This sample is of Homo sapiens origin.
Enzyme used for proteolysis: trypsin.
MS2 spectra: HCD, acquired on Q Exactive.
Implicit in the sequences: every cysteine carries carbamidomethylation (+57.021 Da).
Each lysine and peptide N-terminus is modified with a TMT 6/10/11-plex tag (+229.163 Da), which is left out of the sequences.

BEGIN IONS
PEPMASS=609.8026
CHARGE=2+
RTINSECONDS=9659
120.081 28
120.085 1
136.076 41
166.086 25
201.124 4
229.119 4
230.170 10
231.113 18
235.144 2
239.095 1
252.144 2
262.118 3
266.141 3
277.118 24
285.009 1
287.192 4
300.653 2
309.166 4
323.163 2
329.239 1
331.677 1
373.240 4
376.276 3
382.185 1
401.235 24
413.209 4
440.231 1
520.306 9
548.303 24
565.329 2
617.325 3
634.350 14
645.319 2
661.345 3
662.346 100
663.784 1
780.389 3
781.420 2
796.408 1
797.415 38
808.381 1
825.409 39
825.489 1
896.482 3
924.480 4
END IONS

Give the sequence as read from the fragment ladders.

Precursor m/z 609.8026, charge 2+, neutral mass 1217.591 Da.

b-ion series, N-terminus onward, starting at 1.007 (a proton):
b1 287.192: +286.185 = G with the terminal +229.16
b2 401.235: +114.043 = N
b3 548.303: +147.068 = F
b4 662.346: +114.043 = N
b5 825.409: +163.063 = Y
b6 924.480: +99.071 = V
From the last b ion to the whole peptide (MH+, less water): 276.11 = a mass that would fit E + F

Reading, N- to C-terminus: GNFNYV<276.11> (unresolved stretches are given as masses).

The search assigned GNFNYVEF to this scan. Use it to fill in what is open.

Gap 276.11 -> EF (276.111)
The peptide's calculated mass is 1217.592 Da.

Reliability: 0.99
Annotated peaks: 120.081: immonium F, 136.076: immonium Y, 166.086: y1, 201.124: int VE-CO, 229.119: int VE, 230.170: intact tag, 262.118: int NF, 277.118: y2-H2O, 287.192: b1, 373.240: a2, 401.235: b2, 520.306: a3, 548.303: b3, 634.350: a4, 645.319: b4-NH3, 662.346: b4, 797.415: a5, 808.381: b5-NH3, 825.409: b5, 896.482: a6, 924.480: b6